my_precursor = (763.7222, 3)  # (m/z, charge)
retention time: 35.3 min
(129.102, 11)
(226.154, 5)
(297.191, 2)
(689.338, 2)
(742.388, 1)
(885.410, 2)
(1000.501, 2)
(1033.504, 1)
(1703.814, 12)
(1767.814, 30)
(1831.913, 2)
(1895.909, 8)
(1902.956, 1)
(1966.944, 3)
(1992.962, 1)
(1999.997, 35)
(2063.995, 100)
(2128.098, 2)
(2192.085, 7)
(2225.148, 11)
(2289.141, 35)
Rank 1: PKPAKPMSQMRMATPM[Oxidation]LMRA (very low); or PKPAKPMSQMRM[Oxidation]ATPMLMRA (very low); or PKPAKPMSQMRMATPMLM[Oxidation]RA (very low); or PKPAKPMSQM[Oxidation]RMATPMLMRA (very low)
Observed mass: 2288.145 Da
Fragment matches, taking the likeliest candidate: b2 at 226.154, int. KPA at 297.191, precursor-64(3+) at 742.388, y15-64 at 1703.814, y15 at 1767.814, y16-64 at 1831.913, y16 at 1895.909, y17-64 at 1902.956, y17 at 1966.944, y18-64 at 1999.997, y18 at 2063.995, y19-64 at 2128.098, y19 at 2192.085, precursor at 2289.141

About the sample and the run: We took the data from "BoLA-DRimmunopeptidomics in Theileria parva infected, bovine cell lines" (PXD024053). The analysed material came from Bos taurus. The experiment did not involve protease digestion of the sample.